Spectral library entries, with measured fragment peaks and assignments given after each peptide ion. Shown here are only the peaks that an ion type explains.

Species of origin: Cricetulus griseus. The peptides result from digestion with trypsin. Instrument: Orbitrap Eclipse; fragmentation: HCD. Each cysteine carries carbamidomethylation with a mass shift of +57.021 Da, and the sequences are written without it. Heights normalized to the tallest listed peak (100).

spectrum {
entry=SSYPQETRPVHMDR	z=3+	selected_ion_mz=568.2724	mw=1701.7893
#mz	Rel. Int.	annotation
147.0766	3	a2
175.0716	4	b2
175.1192	8	y1
226.1191	2	int. PQ
320.1248	6	b3-18
455.8953	38	y11^3
506.2620	7	y8^2
510.2503	8	y12^3
570.7841	8	y9^2
626.3010	3	y10-17^2
634.8130	15	y10^2
674.3339	2	y11-18^2
674.8291	5	y11-17^2
683.3392	100	y11^2
754.3675	3	y6
764.8708	16	y12^2
808.3873	3	y13^2
808.8883	3	y13^2 13C
}
Chance of being right: 99%

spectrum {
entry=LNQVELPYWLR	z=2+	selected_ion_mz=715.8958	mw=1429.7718
#mz	Rel. Int.	annotation
136.0753	38	imm(Y)
159.0913	23	imm(W)
175.1184	25	y1
200.1388	23	a2
201.1229	59	int. VE-28
228.1338	30	b2
229.1178	16	int. VE
243.1085	12	int. NQ
339.1658	11	b3-17
356.1926	35	b3
438.2344	11	b4-17
593.3247	21	y9-18^2
734.3986	88	y5
847.4814	38	y6
976.5255	100	y7
1075.5951	53	y8
1203.6533	18	y9
}
Chance of being right: 99%